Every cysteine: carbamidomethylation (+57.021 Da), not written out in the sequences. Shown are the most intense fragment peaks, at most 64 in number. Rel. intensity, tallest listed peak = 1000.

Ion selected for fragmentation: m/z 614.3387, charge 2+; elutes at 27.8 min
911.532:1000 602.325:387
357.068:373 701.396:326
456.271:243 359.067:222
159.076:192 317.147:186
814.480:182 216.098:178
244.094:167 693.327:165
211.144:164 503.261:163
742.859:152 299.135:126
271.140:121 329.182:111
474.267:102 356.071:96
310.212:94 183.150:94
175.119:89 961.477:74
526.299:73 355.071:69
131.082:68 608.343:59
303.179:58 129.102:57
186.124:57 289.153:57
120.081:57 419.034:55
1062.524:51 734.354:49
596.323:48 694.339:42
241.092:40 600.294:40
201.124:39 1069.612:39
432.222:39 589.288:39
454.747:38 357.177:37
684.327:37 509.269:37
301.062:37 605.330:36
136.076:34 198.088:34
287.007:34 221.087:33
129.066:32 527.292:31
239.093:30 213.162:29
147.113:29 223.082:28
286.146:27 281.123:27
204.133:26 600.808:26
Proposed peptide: TGGTPLVVAEGAR
Certainty: very strong
Modified residues: none
Molecular formula: C52H90N16O18
Calculated monoisotopic mass: 1226.6619 Da
Error: +0.8 ppm
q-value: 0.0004
Measured neutral mass: 1226.663 Da
Order taken from the database: T1-G2, G11-A12
Peak identities:
911.532:1000[y(9)] 602.325:387[y(6)]
357.068:373[unknown] 701.396:326[y(7)]
456.271:243[y(9)++] 359.067:222[unknown]
159.076:192[b(2)] 317.147:186[b(4)]
814.480:182[y(8)] 216.098:178[b(3)]
244.094:167[unknown] 693.327:165[unknown]
211.144:164[int PL] 503.261:163[y(5)]
742.859:152[unknown] 299.135:126[b(4)-H2O]
271.140:121[unknown] 329.182:111[unknown]
474.267:102[unknown] 356.071:96[unknown]
310.212:94[int PLV] 183.150:94[int PL-CO]
175.119:89[y(1)] 961.477:74[unknown]
526.299:73[y(11)-H2O++] 355.071:69[unknown]
131.082:68[a(2)] 608.343:59[b(7)-H2O]
303.179:58[y(3)] 129.102:57[unknown]
186.124:57[unknown] 289.153:57[a(4)]
120.081:57[unknown] 419.034:55[unknown]
1062.524:51[unknown] 734.354:49[unknown]
596.323:48[unknown] 694.339:42[unknown]
241.092:40[unknown] 600.294:40[unknown]
201.124:39[unknown] 1069.612:39[y(11)]
432.222:39[y(4)] 589.288:39[unknown]
454.747:38[unknown] 357.177:37[int VAEG]
684.327:37[unknown] 509.269:37[b(6)-H2O]
301.062:37[unknown] 605.330:36[prec-H2O++]
136.076:34[unknown] 198.088:34[b(3)-H2O]
287.007:34[unknown] 221.087:33[unknown]
129.066:32[int GA] 527.292:31[unknown]
239.093:30[unknown] 213.162:29[int LV]
147.113:29[unknown] 223.082:28[unknown]
286.146:27[unknown] 281.123:27[unknown]
204.133:26[unknown] 600.808:26[unknown]

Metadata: The sample was digested using trypsin. The fragmentation method was HCD, and the measurements were made on LTQ Orbitrap Elite.